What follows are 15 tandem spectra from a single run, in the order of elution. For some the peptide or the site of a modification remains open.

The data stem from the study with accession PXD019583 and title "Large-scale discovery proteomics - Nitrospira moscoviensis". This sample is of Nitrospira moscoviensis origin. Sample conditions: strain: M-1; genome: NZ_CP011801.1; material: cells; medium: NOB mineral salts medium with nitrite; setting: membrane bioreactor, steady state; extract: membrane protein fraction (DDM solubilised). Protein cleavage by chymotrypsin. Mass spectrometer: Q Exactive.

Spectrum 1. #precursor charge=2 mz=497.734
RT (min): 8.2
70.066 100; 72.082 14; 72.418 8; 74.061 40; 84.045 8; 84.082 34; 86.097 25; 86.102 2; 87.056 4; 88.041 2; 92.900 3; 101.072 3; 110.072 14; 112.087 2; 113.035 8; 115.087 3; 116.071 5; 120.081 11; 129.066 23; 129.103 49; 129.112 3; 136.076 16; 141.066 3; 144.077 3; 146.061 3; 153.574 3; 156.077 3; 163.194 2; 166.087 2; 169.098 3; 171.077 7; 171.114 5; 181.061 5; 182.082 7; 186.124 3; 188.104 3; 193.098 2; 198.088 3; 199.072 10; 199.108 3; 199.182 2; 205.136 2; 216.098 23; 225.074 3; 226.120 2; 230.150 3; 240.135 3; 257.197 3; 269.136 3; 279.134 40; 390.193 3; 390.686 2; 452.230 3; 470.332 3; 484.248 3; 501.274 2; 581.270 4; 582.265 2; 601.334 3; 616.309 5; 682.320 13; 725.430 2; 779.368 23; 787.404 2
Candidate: TNPTERNY
ID confidence: 90%
PTMs: none
Molecular formula: C41H63N13O16
Residues the ladder does not order: T1-N2, R6-N7
Ions assigned: 70.066 = Imm-P | 74.061 = a1 | 84.045 = Imm-E-H2O | 87.056 = Imm-N | 112.087 = Imm-R-NH3 | 136.076 = Imm-Y | 171.114 = internal-PT-CO | 182.082 = y1 | 188.104 = a2 | 198.088 = b2-H2O | 199.072 = b2-NH3 | 199.108 = internal-PT | 216.098 = b2 | 390.193 = y6²⁺ | 452.230 = y3 | 581.270 = y4 | 682.320 = y5 | 779.368 = y6

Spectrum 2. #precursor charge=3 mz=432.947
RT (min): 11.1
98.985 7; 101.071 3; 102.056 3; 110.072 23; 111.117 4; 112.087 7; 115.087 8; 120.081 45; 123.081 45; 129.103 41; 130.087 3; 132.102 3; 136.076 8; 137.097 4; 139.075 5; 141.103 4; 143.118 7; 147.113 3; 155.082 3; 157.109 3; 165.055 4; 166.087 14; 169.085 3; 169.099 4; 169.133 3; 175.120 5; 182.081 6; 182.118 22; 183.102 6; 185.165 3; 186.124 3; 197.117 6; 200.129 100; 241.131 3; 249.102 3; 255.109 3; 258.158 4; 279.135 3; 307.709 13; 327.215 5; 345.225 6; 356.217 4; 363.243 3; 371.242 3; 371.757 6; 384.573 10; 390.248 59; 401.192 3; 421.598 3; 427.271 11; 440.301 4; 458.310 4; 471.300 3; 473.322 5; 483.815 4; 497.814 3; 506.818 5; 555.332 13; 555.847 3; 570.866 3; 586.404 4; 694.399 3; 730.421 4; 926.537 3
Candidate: RAVIDRLGIRK
ID confidence: 90%
PTMs: none
Molecular formula: C56H105N21O14
Residues the ladder does not order: A2-V3, G8-I9
Ions assigned: 112.087 = Imm-R-NH3 | 129.103 = y1-H2O | 130.087 = y1-NH3 | 147.113 = y1 | 327.215 = b3 | 356.217 = b6²⁺ | 363.243 = y6-NH3²⁺ | 371.757 = y6²⁺ | 427.271 = precursor-NH3³⁺ | 440.301 = b4 | 473.322 = y4 | 497.814 = b9²⁺ | 555.332 = b5 | 570.866 = y10²⁺ | 586.404 = y5 | 694.399 = b6-NH3

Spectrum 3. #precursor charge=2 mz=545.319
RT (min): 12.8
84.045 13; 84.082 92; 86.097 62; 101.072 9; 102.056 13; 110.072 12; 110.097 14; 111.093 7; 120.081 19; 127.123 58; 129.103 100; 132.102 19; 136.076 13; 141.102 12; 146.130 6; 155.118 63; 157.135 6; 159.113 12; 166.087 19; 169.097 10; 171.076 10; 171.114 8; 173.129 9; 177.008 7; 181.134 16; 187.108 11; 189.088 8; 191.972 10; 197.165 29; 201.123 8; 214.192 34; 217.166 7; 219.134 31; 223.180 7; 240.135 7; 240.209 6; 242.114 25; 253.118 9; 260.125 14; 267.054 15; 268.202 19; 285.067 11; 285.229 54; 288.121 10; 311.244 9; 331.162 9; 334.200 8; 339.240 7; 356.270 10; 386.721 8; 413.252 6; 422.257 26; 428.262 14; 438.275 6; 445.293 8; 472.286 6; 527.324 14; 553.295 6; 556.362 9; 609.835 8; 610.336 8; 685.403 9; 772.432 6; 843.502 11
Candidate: SRALKESVSL
ID confidence: 95%
PTMs: none
Molecular formula: C46H84N14O16
Residues the ladder does not order: S1-L4
Ions assigned: 84.045 = Imm-E-H2O | 84.082 = Imm-K-NH3 | 86.097 = Imm-L/I | 102.056 = Imm-E | 132.102 = y1 | 201.123 = y2-H2O | 219.134 = y2 | 334.200 = b6-H2O²⁺ | 386.721 = b7²⁺ | 428.262 = b4 | 556.362 = b5 | 685.403 = b6 | 772.432 = b7

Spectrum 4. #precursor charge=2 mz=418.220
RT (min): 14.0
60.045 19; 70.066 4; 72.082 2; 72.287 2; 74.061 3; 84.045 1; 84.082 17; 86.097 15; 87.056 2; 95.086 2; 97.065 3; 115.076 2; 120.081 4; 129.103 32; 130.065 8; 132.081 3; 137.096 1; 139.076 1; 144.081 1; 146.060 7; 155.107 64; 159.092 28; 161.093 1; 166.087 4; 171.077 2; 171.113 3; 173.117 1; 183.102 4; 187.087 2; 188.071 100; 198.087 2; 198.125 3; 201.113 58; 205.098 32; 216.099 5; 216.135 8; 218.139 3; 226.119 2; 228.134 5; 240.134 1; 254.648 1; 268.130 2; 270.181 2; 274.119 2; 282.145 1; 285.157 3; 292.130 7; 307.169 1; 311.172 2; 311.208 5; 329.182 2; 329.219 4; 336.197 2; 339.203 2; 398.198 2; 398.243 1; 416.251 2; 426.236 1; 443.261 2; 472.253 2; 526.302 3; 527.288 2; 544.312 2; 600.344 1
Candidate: SKLNTSW
ID confidence: 90%
PTMs: none
Molecular formula: C37H58N10O12
Residues the ladder does not order: S1-K2
Ions assigned: 60.045 = a1 | 74.061 = Imm-T | 84.082 = Imm-K-NH3 | 86.097 = Imm-L/I | 87.056 = Imm-N | 159.092 = Imm-W | 187.087 = y1-H2O | 198.125 = b2-H2O | 205.098 = y1 | 216.135 = b2 | 274.119 = y2-H2O | 292.130 = y2 | 307.169 = b6-H2O²⁺ | 311.172 = internal-LNT-H2O | 311.208 = b3-H2O | 329.182 = internal-LNT | 329.219 = b3 | 426.236 = b4-NH3 | 443.261 = b4 | 526.302 = b5-H2O | 527.288 = b5-NH3 | 544.312 = b5

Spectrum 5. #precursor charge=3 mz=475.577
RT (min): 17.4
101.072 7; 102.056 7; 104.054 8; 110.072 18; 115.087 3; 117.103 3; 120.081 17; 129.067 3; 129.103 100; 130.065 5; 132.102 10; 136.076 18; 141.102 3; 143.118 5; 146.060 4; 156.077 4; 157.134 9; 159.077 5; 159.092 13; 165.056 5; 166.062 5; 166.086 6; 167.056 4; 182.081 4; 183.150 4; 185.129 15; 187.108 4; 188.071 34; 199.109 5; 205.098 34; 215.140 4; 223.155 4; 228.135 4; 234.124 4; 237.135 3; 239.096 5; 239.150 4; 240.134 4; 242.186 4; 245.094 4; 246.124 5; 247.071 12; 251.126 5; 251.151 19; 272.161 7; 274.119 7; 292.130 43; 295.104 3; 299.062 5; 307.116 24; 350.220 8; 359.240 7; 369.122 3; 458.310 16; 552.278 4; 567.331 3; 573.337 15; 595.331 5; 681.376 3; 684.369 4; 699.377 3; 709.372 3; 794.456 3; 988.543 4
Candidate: IHVSDDGQDVRAL
ID confidence: 99%
PTMs: none
Molecular formula: C59H97N19O22
Residues the ladder does not order: I1-H2, S4-D5, D6-Q8, R11-A12
Ions assigned: 101.072 = Imm-Q | 110.072 = Imm-H | 132.102 = y1 | 185.129 = y2-H2O | 223.155 = a2 | 251.151 = b2 | 350.220 = b3 | 359.240 = y3 | 458.310 = y4 | 552.278 = b5 | 573.337 = y5 | 684.369 = y6-NH3

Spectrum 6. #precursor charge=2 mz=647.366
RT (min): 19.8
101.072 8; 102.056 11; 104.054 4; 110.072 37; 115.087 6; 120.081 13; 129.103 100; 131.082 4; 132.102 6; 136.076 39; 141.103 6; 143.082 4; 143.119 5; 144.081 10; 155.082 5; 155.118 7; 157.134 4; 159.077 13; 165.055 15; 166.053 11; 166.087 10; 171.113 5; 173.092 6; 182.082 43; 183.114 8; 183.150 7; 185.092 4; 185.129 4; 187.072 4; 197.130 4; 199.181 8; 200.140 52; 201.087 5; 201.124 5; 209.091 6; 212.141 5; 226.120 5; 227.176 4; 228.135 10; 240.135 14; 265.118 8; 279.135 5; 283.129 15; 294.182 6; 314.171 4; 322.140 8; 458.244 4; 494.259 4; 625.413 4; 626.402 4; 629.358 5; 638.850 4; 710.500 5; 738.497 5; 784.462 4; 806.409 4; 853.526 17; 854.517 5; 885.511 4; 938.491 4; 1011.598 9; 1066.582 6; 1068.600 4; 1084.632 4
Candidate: NIKRLIDTGTY
ID confidence: 95%
PTMs: none
Molecular formula: C57H96N16O18
Residues the ladder does not order: N1-I2, R4-L5, T8-G9
Ions assigned: 136.076 = Imm-Y | 182.082 = y1 | 200.140 = a2 | 228.135 = b2 | 265.118 = y2-H2O | 283.129 = y2 | 322.140 = y3-H2O | 625.413 = b5 | 638.850 = precursor-NH3²⁺ | 710.500 = a6 | 738.497 = b6 | 853.526 = b7 | 938.491 = y8 | 1011.598 = b9 | 1066.582 = y9

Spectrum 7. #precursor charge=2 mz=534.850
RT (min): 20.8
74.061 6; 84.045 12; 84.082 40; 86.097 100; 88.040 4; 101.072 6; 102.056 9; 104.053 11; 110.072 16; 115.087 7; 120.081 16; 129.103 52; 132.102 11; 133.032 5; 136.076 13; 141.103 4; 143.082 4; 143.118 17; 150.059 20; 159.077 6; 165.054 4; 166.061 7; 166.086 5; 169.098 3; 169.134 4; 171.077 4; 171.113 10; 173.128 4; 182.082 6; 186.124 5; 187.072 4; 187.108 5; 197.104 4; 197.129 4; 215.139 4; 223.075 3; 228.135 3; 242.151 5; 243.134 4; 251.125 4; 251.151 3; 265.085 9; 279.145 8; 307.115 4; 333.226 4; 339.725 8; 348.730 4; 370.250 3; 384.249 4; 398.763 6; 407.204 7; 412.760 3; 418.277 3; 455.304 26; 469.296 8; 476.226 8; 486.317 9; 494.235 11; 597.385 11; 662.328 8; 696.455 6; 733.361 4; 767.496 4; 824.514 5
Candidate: GRLAAKVAGIL
ID confidence: 90%
PTMs: none
Molecular formula: C48H89N15O12
Residues the ladder does not order: G1-K6
Ions assigned: 84.082 = Imm-K-NH3 | 86.097 = Imm-L/I | 132.102 = y1 | 197.104 = b2-NH3 | 228.135 = internal-VAG | 242.151 = internal-AGI | 339.725 = b7-H2O²⁺ | 348.730 = b7²⁺ | 384.249 = b8²⁺ | 412.760 = b9²⁺ | 597.385 = b6 | 696.455 = b7 | 767.496 = b8 | 824.514 = b9

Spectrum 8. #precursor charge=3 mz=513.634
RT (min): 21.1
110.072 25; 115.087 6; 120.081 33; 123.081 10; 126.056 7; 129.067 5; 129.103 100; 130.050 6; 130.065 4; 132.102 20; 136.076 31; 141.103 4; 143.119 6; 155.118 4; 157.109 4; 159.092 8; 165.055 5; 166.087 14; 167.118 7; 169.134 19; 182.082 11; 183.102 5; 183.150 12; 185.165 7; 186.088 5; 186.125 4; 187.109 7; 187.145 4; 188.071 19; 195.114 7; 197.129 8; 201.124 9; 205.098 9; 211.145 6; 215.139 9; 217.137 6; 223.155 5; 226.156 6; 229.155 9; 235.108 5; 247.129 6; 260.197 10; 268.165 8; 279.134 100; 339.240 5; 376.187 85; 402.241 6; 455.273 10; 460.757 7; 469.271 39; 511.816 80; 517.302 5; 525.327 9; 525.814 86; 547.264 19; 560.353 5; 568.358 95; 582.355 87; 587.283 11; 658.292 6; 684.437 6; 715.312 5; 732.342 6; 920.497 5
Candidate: RVVRPSGQGLLPPY
ID confidence: 90%
PTMs: none
Molecular formula: C70H115N21O18
Residues the ladder does not order: R1-G9
Ions assigned: 136.076 = Imm-Y | 182.082 = y1 | 279.134 = y2 | 376.187 = y3 | 460.757 = b9-NH3²⁺ | 469.271 = b9²⁺ | 517.302 = b10-NH3²⁺ | 525.814 = b10²⁺ | 582.355 = b11²⁺

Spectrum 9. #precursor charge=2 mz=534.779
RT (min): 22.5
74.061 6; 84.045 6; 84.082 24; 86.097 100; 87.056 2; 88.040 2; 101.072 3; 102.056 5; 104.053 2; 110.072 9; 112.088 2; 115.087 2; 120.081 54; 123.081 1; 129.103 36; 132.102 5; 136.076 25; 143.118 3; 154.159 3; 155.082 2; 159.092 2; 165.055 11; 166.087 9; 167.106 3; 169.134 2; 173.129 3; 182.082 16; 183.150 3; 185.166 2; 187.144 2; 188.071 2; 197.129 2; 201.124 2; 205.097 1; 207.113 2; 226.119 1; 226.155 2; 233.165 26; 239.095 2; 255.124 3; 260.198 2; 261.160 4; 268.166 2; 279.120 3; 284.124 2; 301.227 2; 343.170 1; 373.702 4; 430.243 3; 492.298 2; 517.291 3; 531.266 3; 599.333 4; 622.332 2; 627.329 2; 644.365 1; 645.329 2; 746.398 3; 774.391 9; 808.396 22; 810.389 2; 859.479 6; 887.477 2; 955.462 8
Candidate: LFGERNGIY
ID confidence: 85%
PTMs: none
Molecular formula: C49H73N13O14
Residues the ladder does not order: G3-E4, R5-G7
Ions assigned: 84.045 = Imm-E-H2O | 86.097 = Imm-L/I | 87.056 = Imm-N | 102.056 = Imm-E | 112.088 = Imm-R-NH3 | 120.081 = Imm-F | 136.076 = Imm-Y | 182.082 = y1 | 205.097 = internal-FG | 233.165 = a2 | 261.160 = b2 | 343.170 = internal-GER | 622.332 = y5 | 746.398 = a7 | 774.391 = b7 | 808.396 = y7 | 859.479 = a8 | 887.477 = b8 | 955.462 = y8

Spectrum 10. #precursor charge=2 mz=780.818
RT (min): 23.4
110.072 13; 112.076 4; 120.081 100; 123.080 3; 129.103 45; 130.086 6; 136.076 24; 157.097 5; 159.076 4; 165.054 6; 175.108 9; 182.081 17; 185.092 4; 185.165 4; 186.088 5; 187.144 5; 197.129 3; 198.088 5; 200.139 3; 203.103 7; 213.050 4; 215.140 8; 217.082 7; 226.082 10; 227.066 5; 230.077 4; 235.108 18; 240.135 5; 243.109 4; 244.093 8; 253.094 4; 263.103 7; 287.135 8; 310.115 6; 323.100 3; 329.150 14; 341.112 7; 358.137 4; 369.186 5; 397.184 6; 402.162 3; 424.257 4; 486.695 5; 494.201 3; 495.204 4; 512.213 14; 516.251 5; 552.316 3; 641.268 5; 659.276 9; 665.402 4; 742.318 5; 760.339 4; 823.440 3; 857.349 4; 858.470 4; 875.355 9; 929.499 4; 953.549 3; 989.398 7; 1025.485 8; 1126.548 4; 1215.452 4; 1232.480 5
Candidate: TTGHDFTDNQDFY
ID confidence: 99%
PTMs: none
Molecular formula: C68H89N17O26
Residues the ladder does not order: G3-H4, T7-D8, Q10-D11
Ions assigned: 110.072 = Imm-H | 120.081 = Imm-F | 136.076 = Imm-Y | 159.076 = internal-TG | 175.108 = a2 | 182.081 = y1 | 185.092 = b2-H2O | 203.103 = b2 | 217.082 = internal-TD | 230.077 = internal-DN | 235.108 = internal-DF-CO | 243.109 = internal-NQ | 244.093 = internal-QD | 253.094 = internal-HD | 263.103 = internal-DF | 310.115 = internal-GHD | 329.150 = y2 | 358.137 = internal-DNQ | 369.186 = a4 | 397.184 = b4 | 486.695 = b9-NH3²⁺ | 494.201 = b5-H2O | 495.204 = b9²⁺ | 512.213 = b5 | 641.268 = b6-H2O | 659.276 = b6 | 742.318 = b7-H2O | 857.349 = b8-H2O | 875.355 = b8 | 989.398 = b9 | 1215.452 = b11-NH3 | 1232.480 = b11

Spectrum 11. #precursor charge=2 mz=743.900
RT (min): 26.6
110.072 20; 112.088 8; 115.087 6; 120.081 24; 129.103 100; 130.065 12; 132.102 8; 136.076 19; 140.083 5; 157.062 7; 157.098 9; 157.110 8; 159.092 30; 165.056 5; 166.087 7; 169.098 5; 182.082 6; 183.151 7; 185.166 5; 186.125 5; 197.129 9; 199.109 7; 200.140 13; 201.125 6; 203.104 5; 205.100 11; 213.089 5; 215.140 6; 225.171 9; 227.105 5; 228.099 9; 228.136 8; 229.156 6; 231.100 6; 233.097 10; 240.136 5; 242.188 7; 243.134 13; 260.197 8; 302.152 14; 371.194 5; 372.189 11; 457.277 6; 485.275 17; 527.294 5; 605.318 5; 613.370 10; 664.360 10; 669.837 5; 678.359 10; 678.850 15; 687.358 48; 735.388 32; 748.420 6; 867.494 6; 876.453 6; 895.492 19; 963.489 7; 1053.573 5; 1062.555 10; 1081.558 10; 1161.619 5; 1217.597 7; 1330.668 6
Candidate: no peptide assigned

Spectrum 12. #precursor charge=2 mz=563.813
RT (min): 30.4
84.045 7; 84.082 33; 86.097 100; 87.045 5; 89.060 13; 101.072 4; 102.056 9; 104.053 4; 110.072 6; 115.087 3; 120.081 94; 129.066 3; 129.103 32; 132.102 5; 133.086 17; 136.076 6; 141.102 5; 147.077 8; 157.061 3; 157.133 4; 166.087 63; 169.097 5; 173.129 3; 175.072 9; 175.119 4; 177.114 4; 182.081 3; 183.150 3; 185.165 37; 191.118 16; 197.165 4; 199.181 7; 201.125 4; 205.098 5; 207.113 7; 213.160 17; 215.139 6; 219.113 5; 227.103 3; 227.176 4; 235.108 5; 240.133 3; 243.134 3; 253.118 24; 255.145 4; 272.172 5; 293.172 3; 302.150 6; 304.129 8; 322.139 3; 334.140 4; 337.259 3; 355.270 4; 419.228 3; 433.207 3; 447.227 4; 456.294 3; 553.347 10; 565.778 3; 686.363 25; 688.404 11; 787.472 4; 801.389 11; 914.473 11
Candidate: KLIEGFVSSF
ID confidence: 90%
PTMs: none
Molecular formula: C54H83N11O15
Residues the ladder does not order: K1-I3, E4-F6
Ions assigned: 84.045 = Imm-E-H2O | 84.082 = Imm-K-NH3 | 86.097 = Imm-L/I | 102.056 = Imm-E | 120.081 = Imm-F | 147.077 = internal-SS-CO | 157.061 = internal-SS-H2O | 166.087 = y1 | 175.072 = internal-SS | 199.181 = internal-LI-CO | 205.098 = internal-GF | 215.139 = internal-IE-CO | 227.176 = internal-LI | 235.108 = y2-H2O | 243.134 = internal-IE | 253.118 = y2 | 322.139 = y3-H2O | 334.140 = internal-EGF | 337.259 = b3-H2O | 355.270 = b3 | 433.207 = internal-EGFV | 447.227 = internal-IEGF | 688.404 = b6 | 787.472 = b7

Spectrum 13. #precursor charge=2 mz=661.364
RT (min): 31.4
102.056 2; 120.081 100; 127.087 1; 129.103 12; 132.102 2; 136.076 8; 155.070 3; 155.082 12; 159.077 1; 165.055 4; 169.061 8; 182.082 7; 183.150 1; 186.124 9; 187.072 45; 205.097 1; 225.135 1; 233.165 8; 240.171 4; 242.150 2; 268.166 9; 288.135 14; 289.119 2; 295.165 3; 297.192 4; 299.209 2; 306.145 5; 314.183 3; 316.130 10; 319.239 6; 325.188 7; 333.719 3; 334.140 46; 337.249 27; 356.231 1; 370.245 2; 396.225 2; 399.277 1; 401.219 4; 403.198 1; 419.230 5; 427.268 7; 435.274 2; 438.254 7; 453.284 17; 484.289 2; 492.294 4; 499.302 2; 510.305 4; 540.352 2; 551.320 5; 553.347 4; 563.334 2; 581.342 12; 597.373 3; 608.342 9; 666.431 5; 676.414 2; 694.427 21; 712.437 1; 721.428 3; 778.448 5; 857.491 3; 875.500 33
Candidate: EGFIPGIGKGALY
ID confidence: 99%
PTMs: none
Molecular formula: C63H96N14O17
Residues the ladder does not order: E1-G2, K9-A11
Ions assigned: 102.056 = a1 | 120.081 = Imm-F | 127.087 = internal-PG-CO | 136.076 = Imm-Y | 155.082 = internal-PG | 159.077 = a2 | 169.061 = b2-H2O | 182.082 = y1 | 186.124 = internal-GK | 187.072 = b2 | 205.097 = internal-GF | 242.150 = internal-GAL | 268.166 = internal-IPG | 295.165 = y2 | 299.209 = internal-IGK | 306.145 = a3 | 314.183 = internal-GKGA | 316.130 = b3-H2O | 325.188 = internal-PGIG | 334.140 = b3 | 356.231 = internal-GIGK | 370.245 = internal-KGAL | 438.254 = y9²⁺ | 453.284 = internal-PGIGK | 510.305 = internal-PGIGKG | 551.320 = y5 | 608.342 = y6 | 721.428 = y7 | 778.448 = y8 | 875.500 = y9

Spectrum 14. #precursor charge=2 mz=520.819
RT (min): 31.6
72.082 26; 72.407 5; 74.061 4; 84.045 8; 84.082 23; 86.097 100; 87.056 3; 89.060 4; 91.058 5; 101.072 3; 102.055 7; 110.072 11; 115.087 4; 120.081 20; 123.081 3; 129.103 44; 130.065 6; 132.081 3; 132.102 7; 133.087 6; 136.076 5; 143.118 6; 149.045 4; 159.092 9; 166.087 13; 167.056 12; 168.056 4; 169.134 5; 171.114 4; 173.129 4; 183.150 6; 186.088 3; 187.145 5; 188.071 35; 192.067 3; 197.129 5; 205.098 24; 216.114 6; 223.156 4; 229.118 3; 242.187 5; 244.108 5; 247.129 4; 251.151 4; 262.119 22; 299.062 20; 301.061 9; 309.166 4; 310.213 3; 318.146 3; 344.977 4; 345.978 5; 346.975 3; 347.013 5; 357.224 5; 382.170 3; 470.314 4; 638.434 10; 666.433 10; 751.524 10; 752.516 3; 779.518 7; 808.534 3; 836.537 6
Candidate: LSRIPVLGW
ID confidence: 90%
PTMs: none
Molecular formula: C50H81N13O11
Residues the ladder does not order: L1-R3, P5-V6
Ions assigned: 72.082 = Imm-V | 86.097 = Imm-L/I | 159.092 = Imm-W | 173.129 = a2 | 205.098 = y1 | 244.108 = y2-H2O | 262.119 = y2 | 310.213 = internal-IPV | 357.224 = b3 | 470.314 = b4 | 638.434 = a6 | 666.433 = b6 | 751.524 = a7 | 779.518 = b7 | 836.537 = b8

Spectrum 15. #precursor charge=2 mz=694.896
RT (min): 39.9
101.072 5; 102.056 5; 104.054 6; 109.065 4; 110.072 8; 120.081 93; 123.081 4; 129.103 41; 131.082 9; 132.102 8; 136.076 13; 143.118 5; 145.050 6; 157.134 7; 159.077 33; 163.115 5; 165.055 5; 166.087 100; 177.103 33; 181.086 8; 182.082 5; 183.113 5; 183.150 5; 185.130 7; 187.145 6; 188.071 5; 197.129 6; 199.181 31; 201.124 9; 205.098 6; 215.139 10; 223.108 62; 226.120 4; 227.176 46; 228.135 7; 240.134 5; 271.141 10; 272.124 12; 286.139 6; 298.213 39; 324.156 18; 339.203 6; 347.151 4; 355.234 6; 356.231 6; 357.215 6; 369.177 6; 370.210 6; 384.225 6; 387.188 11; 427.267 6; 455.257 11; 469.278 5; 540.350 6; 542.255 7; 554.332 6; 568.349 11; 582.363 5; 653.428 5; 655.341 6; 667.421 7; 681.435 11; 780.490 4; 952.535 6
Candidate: LLALGGGVVGDITGF
ID confidence: 99%
PTMs: none
Molecular formula: C64H105N15O19
Residues the ladder does not order: L4-G7, V9-I12
Ions assigned: 120.081 = Imm-F | 131.082 = internal-TG-CO | 157.134 = internal-LA-CO | 159.077 = internal-TG | 166.087 = y1 | 185.130 = internal-LA | 187.145 = internal-IT-CO | 197.129 = internal-IT-H2O | 199.181 = a2 | 205.098 = y2-H2O | 215.139 = internal-IT | 223.108 = y2 | 227.176 = b2 | 228.135 = internal-LGG | 271.141 = internal-GGGV | 272.124 = internal-VGD | 286.139 = internal-GDI | 298.213 = b3 | 324.156 = y3 | 355.234 = internal-LALG | 387.188 = internal-GDIT | 582.363 = b7 | 681.435 = b8